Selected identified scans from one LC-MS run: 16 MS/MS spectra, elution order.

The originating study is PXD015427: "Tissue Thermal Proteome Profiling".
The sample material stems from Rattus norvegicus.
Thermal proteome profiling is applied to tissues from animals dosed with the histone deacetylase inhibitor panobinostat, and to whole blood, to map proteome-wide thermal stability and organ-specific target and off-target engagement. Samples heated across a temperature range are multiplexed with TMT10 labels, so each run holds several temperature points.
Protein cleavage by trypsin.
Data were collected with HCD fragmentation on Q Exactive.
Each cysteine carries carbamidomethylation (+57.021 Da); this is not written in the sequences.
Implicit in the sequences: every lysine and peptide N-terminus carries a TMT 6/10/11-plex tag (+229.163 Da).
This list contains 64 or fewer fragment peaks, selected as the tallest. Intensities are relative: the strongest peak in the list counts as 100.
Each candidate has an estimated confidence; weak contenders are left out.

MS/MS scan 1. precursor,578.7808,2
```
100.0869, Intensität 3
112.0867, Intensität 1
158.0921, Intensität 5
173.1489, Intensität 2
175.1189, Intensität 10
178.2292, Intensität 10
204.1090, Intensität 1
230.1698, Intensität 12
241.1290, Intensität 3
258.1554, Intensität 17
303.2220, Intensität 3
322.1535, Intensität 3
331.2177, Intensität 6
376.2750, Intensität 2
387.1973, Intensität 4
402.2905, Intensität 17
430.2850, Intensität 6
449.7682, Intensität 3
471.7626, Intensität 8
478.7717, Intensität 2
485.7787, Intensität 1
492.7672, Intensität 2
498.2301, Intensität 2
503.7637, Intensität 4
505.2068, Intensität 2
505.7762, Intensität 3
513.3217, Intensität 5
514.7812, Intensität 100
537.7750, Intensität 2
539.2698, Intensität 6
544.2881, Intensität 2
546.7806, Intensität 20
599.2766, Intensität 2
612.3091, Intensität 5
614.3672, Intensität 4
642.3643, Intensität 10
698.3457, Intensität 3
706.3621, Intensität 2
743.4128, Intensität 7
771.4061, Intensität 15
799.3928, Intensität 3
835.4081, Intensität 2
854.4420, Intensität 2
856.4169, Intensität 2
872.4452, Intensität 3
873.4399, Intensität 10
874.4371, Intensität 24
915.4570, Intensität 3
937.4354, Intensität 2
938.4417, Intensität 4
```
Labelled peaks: y1 175.1189, y2 322.1535, b1 331.2177, b2 430.2850, b4 706.3621, b5 835.4081, y1-NH3 158.0921, y2-CH4SO 258.1554, y3-CH4SO 387.1973, b3-CH4SO 513.3217, b4-CH4SO 642.3643, b5-CH4SO 771.4061, a1 303.2220, a2 402.2905, precursor-CH4SO²⁺ 546.7806, immonium R-NH3 112.0867, intact tag 230.1698
Shortlist:
  TVM[+15.9949]EEM[+15.9949]R (prob. 90%)
Precursor mass error: +0.3 ppm
Cleavages seen: 5 of 6
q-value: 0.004

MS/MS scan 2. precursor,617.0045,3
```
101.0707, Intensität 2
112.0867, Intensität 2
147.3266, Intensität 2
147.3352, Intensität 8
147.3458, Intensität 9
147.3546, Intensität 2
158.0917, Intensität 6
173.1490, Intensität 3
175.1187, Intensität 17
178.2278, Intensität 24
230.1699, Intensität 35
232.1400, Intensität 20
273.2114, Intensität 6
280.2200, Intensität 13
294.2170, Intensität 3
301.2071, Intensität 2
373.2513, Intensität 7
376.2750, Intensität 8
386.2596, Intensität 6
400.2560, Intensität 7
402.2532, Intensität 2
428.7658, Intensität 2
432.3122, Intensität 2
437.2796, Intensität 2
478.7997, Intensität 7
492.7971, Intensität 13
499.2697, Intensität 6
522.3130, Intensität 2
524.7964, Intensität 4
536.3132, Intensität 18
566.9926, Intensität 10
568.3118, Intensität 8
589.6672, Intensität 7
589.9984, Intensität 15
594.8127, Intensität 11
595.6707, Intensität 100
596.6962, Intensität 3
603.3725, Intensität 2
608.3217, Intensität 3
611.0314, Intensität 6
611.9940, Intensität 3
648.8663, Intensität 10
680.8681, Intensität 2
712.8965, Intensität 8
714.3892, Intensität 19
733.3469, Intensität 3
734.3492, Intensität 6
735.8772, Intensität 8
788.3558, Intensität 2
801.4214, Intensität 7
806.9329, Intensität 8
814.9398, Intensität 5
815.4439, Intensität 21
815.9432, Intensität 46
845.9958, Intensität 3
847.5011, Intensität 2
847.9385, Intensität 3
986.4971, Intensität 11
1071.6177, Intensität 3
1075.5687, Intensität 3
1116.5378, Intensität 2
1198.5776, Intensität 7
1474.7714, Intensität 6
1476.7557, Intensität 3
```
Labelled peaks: y1 175.1187, y6 714.3892, y7 801.4214, y9 986.4971, b1²⁺ 294.2170, b5²⁺ 524.7964, b6²⁺ 568.3118, b8²⁺ 680.8681, y1-NH3 158.0917, y11-CH4SO 1198.5776, b6-CH4SO 1071.6177, b7-NH3²⁺ 608.3217, precursor-CH4SO³⁺ 595.6707, immonium Q 101.0707, immonium R-NH3 112.0867, intact tag 230.1699
Shortlist:
  KM[+15.9949]EGQSPQQVSR (prob. 90%)
Precursor mass error: -0.7 ppm
Cleavages seen: 6 of 11
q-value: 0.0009

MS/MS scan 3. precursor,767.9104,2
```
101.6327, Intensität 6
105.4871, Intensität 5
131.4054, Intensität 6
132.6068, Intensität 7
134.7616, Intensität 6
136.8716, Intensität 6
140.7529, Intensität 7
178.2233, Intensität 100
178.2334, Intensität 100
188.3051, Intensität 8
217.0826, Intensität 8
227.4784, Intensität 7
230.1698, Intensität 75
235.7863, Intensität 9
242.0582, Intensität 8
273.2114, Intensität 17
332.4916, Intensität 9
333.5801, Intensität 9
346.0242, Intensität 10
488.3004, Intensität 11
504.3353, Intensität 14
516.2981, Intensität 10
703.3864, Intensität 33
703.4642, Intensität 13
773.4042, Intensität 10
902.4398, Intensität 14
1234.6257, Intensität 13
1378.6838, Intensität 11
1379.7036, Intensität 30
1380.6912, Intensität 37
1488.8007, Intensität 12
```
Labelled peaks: y2 504.3353, y9 1234.6257, b4 516.2981, b6 773.4042, b7 902.4398, a1 273.2114, a4 488.3004, intact tag 230.1698
Shortlist:
  ASGAEQEEQK (prob. 90%)
Precursor mass error: +1.4 ppm
Cleavages seen: 5 of 9
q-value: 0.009

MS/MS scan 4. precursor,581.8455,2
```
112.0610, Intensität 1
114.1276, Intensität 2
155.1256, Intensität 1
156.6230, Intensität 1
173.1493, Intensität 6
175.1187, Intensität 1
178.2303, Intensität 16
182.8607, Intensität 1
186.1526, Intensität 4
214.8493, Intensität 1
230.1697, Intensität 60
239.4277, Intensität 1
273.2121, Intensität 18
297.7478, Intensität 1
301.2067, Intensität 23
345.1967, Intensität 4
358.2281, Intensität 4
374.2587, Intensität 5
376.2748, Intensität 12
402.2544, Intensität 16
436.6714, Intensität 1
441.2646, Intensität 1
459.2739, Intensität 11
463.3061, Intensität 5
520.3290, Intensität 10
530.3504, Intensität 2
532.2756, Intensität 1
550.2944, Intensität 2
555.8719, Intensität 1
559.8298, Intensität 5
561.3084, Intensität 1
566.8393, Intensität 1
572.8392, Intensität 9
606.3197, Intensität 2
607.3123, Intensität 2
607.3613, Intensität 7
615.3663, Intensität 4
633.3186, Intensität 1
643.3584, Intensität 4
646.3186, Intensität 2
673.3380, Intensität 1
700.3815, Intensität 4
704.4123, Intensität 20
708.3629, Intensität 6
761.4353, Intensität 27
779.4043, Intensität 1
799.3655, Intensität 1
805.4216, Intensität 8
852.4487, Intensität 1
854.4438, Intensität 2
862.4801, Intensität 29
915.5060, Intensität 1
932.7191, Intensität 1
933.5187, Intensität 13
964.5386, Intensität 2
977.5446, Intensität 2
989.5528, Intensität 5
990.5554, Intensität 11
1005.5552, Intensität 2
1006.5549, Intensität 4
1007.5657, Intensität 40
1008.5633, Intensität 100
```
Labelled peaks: y1 376.2748, y2 463.3061, y3 520.3290, y4 607.3613, y5 704.4123, y6 761.4353, y7 862.4801, b1 301.2067, b2 402.2544, b3 459.2739, b5 643.3584, b6 700.3815, b3-H2O 441.2646, a1 273.2121, a2 374.2587, a5 615.3663, precursor-H2O²⁺ 572.8392, intact tag 230.1697
Shortlist:
  ATGPSGSK (prob. 99%)
Precursor mass error: +0.4 ppm
Cleavages seen: 7 of 7
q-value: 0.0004

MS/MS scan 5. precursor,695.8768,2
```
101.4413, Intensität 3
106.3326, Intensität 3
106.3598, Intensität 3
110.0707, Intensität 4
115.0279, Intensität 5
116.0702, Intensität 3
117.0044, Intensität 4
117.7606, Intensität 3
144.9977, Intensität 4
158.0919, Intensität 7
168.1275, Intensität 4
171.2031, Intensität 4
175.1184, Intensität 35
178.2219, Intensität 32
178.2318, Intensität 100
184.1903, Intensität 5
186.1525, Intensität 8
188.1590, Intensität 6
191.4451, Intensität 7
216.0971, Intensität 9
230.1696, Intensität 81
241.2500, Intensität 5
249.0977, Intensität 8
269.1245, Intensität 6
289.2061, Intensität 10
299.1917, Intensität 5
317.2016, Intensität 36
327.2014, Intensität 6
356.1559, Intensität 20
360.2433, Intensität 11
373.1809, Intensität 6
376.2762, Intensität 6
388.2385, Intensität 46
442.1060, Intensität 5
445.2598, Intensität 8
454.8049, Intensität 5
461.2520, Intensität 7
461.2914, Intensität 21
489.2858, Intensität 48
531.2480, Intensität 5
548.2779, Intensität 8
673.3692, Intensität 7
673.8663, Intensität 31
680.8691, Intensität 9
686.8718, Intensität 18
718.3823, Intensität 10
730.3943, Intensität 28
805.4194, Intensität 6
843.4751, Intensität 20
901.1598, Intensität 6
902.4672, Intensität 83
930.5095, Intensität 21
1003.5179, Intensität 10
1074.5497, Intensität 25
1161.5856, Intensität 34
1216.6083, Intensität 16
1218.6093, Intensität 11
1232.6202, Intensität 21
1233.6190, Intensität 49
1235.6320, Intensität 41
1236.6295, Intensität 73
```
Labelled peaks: y1 175.1184, y5 548.2779, y7 718.3823, y8 805.4194, y9 902.4672, y10 1003.5179, y11 1074.5497, b1 317.2016, b2 388.2385, b3 489.2858, b5 673.3692, b6 730.3943, b7 843.4751, b8 930.5095, y1-NH3 158.0919, y3-NH3 373.1809, y5-NH3 531.2480, a1 289.2061, a2 360.2433, a3 461.2914, precursor-H2O²⁺ 686.8718, int SQ 216.0971, intact tag 230.1696
Shortlist:
  SATPSGLSASQR (prob. 99%)
Precursor mass error: -1.8 ppm
Cleavages seen: 9 of 11
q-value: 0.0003

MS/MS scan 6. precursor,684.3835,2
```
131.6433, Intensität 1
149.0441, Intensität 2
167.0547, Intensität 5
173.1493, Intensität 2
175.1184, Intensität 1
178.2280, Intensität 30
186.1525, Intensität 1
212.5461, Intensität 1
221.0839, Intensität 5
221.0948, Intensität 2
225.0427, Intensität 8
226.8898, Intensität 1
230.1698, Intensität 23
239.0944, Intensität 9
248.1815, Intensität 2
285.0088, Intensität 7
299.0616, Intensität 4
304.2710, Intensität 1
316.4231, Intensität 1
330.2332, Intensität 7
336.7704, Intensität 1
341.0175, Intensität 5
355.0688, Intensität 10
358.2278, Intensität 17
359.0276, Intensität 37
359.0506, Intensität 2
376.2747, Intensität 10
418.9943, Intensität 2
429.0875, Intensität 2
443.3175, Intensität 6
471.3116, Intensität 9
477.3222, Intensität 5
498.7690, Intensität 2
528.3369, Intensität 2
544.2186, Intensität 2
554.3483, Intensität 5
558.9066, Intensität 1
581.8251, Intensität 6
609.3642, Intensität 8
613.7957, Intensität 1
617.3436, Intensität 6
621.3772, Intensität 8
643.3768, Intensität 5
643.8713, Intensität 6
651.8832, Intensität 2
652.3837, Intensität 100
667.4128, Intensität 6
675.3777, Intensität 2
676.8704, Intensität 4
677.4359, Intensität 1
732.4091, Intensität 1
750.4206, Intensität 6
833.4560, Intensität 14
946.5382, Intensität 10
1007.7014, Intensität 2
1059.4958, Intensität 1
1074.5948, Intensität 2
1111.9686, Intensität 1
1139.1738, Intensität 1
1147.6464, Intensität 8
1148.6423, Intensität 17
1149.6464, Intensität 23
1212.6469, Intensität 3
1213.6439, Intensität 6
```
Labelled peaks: y1 376.2747, y2 477.3222, y4 621.3772, y5 750.4206, b1 358.2278, b2 471.3116, y5-H2O 732.4091, y6-CH4SO 833.4560, y7-CH4SO 946.5382, b3-CH4SO 554.3483, a1 330.2332, a2 443.3175, precursor-CH4SO²⁺ 652.3837, precursor-H2O²⁺ 675.3777, intact tag 230.1698
Shortlist:
  QLM[+15.9949]EGSTK (prob. 90%)
Precursor mass error: -0.5 ppm
Cleavages seen: 6 of 7
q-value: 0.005

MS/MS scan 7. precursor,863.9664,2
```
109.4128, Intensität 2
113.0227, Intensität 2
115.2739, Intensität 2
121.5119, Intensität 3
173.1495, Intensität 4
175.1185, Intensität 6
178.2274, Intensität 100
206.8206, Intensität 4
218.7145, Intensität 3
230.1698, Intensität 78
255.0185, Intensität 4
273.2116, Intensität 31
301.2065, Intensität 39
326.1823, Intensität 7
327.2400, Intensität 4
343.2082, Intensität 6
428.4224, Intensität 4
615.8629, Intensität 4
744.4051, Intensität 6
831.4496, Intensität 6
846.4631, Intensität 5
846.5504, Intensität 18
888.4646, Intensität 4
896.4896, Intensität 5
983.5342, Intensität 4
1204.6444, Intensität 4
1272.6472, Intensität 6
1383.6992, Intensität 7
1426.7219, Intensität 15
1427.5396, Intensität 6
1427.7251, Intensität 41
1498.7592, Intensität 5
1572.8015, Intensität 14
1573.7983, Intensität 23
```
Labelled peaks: y1 175.1185, y3 343.2082, y9 896.4896, y10 983.5342, y15 1426.7219, b1 301.2065, b6 744.4051, b7 831.4496, b8 888.4646, y3-NH3 326.1823, a1 273.2116, intact tag 230.1698
Shortlist:
  APTGSTSGPQGTLPAR (prob. 90%)
Precursor mass error: -1.7 ppm
Cleavages seen: 6 of 15
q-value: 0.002

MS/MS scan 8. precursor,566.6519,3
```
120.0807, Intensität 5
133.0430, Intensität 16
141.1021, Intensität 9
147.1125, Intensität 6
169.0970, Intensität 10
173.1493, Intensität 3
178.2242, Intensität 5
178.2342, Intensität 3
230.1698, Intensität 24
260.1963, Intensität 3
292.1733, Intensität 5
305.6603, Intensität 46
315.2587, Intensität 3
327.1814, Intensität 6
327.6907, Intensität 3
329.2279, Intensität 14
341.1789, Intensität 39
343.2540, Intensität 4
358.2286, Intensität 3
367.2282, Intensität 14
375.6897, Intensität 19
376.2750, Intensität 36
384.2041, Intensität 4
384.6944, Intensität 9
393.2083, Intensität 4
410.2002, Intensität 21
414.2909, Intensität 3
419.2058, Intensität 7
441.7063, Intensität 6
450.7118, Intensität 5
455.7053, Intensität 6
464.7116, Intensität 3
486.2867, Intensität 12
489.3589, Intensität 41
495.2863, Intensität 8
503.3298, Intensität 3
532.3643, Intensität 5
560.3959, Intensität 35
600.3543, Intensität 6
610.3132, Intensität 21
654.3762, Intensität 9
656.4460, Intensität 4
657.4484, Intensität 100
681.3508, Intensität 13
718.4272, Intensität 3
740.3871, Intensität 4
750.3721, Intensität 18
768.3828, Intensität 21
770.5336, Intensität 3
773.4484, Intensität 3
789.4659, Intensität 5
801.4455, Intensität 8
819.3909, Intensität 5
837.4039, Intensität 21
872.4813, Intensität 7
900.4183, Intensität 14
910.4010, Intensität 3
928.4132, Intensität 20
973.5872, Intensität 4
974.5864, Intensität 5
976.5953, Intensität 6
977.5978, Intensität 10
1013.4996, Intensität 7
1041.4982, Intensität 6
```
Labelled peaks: y1 376.2750, y2 489.3589, y3 560.3959, y4 657.4484, y4²⁺ 329.2279, y5 770.5336, b1 367.2282, b2 495.2863, b3 610.3132, b3²⁺ 305.6603, b4 681.3508, b4²⁺ 341.1789, b5 768.3828, b5²⁺ 384.6944, b6 928.4132, b6²⁺ 464.7116, b7 1041.4982, b5-H2O 750.3721, b5-H2O²⁺ 375.6897, b6-H2O 910.4010, b6-H2O²⁺ 455.7053, a5 740.3871, a6 900.4183, a7 1013.4996, int PA-CO 141.1021, int PA 169.0970, immonium C(cam) 133.0430, intact tag 230.1698
Shortlist:
  HQDASCLPALK (prob. 99%)
Precursor mass error: +0.1 ppm
Cleavages seen: 10 of 10
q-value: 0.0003
Probable co-eluting peptide: LAADVGK, 2+, precursor 566.36. Ions: b2 414.2909, y3 532.3643, b4 600.3543, y5 718.4272, y6 789.4659

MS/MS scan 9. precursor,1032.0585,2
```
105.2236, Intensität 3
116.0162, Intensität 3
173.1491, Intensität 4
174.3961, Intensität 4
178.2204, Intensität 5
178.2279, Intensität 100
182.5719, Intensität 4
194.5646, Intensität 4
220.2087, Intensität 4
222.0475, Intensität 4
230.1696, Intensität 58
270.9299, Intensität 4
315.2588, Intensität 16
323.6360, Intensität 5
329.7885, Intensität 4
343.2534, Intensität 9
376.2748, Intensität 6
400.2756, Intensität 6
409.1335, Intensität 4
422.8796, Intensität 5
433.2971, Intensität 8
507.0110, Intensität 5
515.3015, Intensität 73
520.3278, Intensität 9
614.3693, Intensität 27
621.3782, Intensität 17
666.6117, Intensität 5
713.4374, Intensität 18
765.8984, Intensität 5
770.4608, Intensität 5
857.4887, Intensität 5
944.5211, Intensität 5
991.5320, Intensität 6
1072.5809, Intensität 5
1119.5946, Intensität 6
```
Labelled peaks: y1 376.2748, y2 433.2971, y3 520.3278, y4 621.3782, y7 991.5320, y9 1119.5946, b1 343.2534, b2 400.2756, b3 515.3015, b4 614.3693, b5 713.4374, b6 770.4608, b7 857.4887, b8 944.5211, b10 1072.5809, y14-H2O²⁺ 765.8984, a1 315.2588, intact tag 230.1696
Shortlist:
  IGDVVGSSGANQQTSGK (prob. 99%)
Precursor mass error: -1.7 ppm
Cleavages seen: 13 of 16
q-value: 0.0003

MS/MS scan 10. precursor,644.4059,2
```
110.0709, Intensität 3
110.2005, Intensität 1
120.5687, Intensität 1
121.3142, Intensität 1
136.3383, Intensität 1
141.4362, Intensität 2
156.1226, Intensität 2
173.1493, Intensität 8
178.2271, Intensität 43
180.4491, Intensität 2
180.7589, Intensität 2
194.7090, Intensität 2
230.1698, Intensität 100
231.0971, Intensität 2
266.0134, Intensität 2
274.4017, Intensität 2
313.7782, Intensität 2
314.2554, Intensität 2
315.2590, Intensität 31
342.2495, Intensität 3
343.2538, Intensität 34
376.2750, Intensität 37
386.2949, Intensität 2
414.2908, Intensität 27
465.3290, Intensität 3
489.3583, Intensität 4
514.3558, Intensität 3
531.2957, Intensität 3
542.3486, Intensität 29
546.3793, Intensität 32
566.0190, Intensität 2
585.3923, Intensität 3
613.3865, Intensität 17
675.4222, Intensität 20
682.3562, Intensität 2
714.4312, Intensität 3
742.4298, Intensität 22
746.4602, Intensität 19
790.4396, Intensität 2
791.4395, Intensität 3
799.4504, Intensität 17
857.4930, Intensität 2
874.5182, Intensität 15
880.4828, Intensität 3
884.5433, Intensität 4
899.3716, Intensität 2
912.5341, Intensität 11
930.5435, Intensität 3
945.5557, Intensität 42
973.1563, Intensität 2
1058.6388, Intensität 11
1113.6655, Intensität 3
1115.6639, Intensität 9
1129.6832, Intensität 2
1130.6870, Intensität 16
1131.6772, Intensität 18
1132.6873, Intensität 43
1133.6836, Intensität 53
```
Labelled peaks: y1 376.2750, y2 489.3583, y3 546.3793, y4 675.4222, y5 746.4602, y6 874.5182, y7 945.5557, b1 343.2538, b2 414.2908, b3 542.3486, b4 613.3865, b5 742.4298, b6 799.4504, b7 912.5341, y6-NH3 857.4930, a1 315.2590, a2 386.2949, a3 514.3558, a4 585.3923, a5 714.4312, a7 884.5433, intact tag 230.1698
Shortlist:
  IAQAEGLK (prob. 99%)
Precursor mass error: +0.7 ppm
Cleavages seen: 7 of 7
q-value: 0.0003

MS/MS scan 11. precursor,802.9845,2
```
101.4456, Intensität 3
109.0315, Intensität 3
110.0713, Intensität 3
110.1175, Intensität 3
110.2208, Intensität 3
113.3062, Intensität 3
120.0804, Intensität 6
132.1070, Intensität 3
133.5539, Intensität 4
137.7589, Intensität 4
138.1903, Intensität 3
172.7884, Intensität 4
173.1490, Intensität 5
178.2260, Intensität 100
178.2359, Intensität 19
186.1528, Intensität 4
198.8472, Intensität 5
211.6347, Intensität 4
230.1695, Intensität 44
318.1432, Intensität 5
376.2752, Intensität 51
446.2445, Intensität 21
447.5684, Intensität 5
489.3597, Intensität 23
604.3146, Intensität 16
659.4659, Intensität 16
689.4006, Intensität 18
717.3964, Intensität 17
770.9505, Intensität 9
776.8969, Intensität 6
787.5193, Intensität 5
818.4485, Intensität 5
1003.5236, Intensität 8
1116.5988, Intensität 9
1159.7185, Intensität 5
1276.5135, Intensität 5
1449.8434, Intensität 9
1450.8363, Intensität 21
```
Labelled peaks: y1 376.2752, y2 489.3597, y4 659.4659, y5 787.5193, y9 1159.7185, b2 446.2445, b4 604.3146, b5 717.3964, b6 818.4485, b8 1003.5236, b9 1116.5988, a5 689.4006, intact tag 230.1695
Shortlist:
  TDTGLTQGLLK (prob. 99%)
Precursor mass error: -0.4 ppm
Cleavages seen: 8 of 10
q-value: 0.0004

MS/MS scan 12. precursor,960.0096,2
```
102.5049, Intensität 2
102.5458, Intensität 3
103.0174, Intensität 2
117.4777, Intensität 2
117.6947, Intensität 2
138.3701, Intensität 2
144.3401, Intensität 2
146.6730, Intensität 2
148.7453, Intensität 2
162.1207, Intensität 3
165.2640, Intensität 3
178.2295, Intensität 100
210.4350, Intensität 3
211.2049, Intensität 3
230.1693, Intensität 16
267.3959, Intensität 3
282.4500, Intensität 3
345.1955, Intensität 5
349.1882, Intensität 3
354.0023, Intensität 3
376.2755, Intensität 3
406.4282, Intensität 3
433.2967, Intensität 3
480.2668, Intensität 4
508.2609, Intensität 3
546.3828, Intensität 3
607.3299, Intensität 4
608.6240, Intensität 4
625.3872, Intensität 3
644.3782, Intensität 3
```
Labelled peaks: y1 376.2755, y2 433.2967, y3 546.3828, b1 345.1955, b2 508.2609, b3 607.3299, a2 480.2668, intact tag 230.1693
Shortlist:
  DYVSQFESSTLGK (prob. 90%)
Precursor mass error: -2.2 ppm
Cleavages seen: 6 of 12
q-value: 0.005

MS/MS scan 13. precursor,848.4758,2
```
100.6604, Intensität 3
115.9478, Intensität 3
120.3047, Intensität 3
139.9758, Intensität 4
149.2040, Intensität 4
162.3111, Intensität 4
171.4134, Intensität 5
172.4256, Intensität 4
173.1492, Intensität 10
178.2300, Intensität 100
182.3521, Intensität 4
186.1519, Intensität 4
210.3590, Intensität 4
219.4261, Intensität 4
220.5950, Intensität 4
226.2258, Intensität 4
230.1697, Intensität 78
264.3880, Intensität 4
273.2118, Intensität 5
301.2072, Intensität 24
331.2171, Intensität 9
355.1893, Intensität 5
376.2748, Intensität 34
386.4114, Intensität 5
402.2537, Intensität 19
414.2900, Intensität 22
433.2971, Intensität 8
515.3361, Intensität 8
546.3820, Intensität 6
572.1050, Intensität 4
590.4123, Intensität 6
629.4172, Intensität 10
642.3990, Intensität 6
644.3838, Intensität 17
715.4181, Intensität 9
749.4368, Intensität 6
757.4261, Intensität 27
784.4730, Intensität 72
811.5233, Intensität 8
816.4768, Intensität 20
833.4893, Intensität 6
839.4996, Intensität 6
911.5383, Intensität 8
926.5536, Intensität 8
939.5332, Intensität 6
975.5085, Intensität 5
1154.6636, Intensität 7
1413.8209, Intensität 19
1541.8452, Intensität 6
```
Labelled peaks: y1 376.2748, y2 433.2971, y3 546.3820, y6 939.5332, b1 301.2072, b2 414.2900, b4 642.3990, b5 757.4261, y4-CH4SO 629.4172, a1 273.2118, precursor-CH4SO²⁺ 816.4768, intact tag 230.1697
Shortlist:
  AILDDM[+15.9949]VM[+15.9949]LGK (prob. 99%)
Precursor mass error: +1.1 ppm
Cleavages seen: 7 of 10
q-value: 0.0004

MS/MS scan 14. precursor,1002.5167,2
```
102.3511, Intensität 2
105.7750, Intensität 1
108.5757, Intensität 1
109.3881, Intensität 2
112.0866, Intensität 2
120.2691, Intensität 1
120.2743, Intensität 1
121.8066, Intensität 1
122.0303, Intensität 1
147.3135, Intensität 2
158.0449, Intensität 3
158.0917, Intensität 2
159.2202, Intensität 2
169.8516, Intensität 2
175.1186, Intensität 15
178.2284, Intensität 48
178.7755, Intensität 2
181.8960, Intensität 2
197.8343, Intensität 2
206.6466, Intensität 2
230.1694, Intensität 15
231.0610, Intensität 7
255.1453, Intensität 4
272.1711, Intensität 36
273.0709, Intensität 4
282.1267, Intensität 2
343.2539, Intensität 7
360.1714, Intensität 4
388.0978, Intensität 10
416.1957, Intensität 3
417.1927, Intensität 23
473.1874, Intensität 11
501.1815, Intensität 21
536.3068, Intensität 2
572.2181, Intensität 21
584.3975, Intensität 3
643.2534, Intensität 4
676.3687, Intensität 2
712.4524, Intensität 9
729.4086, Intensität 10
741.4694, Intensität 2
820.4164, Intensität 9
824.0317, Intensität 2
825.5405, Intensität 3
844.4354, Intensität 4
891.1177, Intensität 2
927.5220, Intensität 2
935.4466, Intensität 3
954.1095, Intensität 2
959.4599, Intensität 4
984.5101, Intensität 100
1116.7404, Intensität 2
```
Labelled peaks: y1 175.1186, y2 272.1711, b1 343.2539, b3 584.3975, b4 712.4524, b5 825.5405, y1-NH3 158.0917, y2-NH3 255.1453, immonium R-NH3 112.0866, intact tag 230.1694
Shortlist:
  LLQQLAM[+15.9949]TGTEEGDPR (prob. 90%)
Precursor mass error: -0.4 ppm
Cleavages seen: 6 of 15
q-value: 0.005

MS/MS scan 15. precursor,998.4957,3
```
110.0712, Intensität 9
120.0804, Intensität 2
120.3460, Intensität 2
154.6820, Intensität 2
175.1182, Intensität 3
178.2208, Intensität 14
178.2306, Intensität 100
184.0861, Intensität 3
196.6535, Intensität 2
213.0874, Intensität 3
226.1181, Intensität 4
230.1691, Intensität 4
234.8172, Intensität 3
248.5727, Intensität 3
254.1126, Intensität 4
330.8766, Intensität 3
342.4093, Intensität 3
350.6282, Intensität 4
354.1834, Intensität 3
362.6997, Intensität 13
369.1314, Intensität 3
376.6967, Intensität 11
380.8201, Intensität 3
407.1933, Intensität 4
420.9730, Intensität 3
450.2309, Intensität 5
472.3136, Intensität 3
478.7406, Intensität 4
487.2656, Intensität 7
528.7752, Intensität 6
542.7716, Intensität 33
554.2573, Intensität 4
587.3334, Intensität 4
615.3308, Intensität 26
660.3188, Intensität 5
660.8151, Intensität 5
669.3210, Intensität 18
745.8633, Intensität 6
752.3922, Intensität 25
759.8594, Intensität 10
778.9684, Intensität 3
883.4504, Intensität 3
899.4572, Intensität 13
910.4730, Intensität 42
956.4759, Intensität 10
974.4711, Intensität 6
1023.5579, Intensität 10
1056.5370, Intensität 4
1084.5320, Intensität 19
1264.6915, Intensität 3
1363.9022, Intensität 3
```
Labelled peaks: y1 175.1182, y8 974.4711, b2 487.2656, b3 615.3308, b4 752.3922, b4²⁺ 376.6967, b5 899.4572, b5²⁺ 450.2309, b6 956.4759, b6²⁺ 478.7406, b7 1084.5320, b7²⁺ 542.7716, b11²⁺ 759.8594, y5-H2O 660.3188, y8-CH4SO 910.4730, y9-CH4SO 1023.5579, y11-CH4SO 1264.6915, b10-H2O²⁺ 669.3210, a3 587.3334, a7 1056.5370, int QP 226.1181, immonium H 110.0712, immonium F 120.0804, intact tag 230.1691
Shortlist:
  EQQHFGQPSSYFLQLPQAM[+15.9949]ELNR (prob. 90%)
Precursor mass error: -1.7 ppm
Cleavages seen: 9 of 22
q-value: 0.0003

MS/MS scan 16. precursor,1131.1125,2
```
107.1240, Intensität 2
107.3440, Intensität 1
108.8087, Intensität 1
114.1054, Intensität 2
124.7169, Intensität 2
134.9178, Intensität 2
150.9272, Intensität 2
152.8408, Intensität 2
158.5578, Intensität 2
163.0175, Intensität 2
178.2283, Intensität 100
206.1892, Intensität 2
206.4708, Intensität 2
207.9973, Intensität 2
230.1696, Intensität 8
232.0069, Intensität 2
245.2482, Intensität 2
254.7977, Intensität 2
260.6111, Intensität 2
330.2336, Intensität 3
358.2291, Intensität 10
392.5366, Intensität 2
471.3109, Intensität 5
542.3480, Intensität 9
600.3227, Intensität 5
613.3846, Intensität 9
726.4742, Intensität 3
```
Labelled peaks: y5 600.3227, b1 358.2291, b2 471.3109, b3 542.3480, b4 613.3846, b5 726.4742, a1 330.2336, intact tag 230.1696
Shortlist:
  QLAALGQNEPLPAEAPWAR (prob. 90%)
Precursor mass error: -2.8 ppm
Cleavages seen: 6 of 18
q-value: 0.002